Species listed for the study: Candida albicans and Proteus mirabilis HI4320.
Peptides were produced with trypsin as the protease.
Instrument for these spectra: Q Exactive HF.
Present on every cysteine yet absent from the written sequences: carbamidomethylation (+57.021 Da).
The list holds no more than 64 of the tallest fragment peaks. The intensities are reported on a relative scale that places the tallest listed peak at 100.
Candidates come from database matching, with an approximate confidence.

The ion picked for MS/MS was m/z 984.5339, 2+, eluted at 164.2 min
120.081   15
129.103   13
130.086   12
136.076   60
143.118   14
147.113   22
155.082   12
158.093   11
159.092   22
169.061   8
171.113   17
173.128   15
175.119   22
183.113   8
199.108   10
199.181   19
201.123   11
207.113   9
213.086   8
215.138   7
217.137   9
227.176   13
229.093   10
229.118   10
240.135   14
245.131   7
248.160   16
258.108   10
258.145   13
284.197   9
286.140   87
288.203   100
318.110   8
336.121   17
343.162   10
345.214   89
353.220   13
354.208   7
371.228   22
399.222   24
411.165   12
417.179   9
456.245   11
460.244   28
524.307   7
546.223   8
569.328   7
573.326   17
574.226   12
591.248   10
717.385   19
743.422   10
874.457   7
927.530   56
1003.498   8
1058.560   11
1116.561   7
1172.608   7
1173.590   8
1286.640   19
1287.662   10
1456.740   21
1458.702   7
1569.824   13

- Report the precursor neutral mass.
  Applying (m/z − 1.00728) × 2 yields 1967.053 Da.

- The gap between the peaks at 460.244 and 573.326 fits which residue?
  A residue mass of 113.084, that of leucine or isoleucine (L/I), matches the observed gap of 113.082.

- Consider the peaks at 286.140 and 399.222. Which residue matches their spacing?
  Spacing 113.082 -> leucine or isoleucine (L/I), residue mass 113.084.

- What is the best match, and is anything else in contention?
  GDLIIGINNMPIGSLGDLR - almost certain, 99%

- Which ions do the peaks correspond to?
  y1 at 175.119; y2 at 288.203; y4 at 460.244; y5 at 573.326; y7 at 717.385; y9 at 927.530; y10 at 1058.560; y11 at 1172.608; y12 at 1286.640; y14 at 1456.740; y15 at 1569.824; b3 at 286.140; b4 at 399.222; b6 at 569.328; y1-17 at 158.093; a3 at 258.145; a4 at 371.228; int. IG-28 at 143.118; int. IG at 171.113; int. SL-28 at 173.128; int. SL-18 at 183.113; int. LI-28 at 199.181; int. SL at 201.123; int. LI at 227.176; int. NN at 229.093; int. DL at 229.118; int. IIG at 284.197

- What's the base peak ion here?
  m/z 288.203: y2, the last 2 residues (LR), charge 1+.

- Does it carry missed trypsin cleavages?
  No, none.

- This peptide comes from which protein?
  Protease (degQ, B4EXL6, Proteus mirabilis), residues 415 to 433.

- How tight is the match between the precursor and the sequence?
  The m/z should be 984.5328 in theory, so the error is +1.1 ppm.